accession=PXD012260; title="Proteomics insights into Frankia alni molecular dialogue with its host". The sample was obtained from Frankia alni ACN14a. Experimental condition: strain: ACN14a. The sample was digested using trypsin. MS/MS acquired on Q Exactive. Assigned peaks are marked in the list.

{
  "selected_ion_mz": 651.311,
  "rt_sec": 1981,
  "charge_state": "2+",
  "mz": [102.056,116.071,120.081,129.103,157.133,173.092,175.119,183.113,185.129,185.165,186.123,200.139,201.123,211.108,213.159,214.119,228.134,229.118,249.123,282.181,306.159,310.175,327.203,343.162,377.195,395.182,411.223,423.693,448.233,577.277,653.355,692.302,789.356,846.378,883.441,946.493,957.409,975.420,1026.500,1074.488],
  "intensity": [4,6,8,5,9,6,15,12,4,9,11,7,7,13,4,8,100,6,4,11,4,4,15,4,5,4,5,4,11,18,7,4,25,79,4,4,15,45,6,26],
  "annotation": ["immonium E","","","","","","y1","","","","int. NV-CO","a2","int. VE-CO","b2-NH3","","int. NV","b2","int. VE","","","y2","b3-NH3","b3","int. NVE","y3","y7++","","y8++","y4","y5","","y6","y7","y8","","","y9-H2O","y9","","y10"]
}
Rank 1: LNVEGPDEAAMR
Confidence: confident, 99%
Chemical formula: C53H88N16O20S; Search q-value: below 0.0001; Protein match: Phosphohexose mutases (manB, Q0RR89); Location: 425-436; Organism: Frankia alni; Observed mass: 1300.607 Da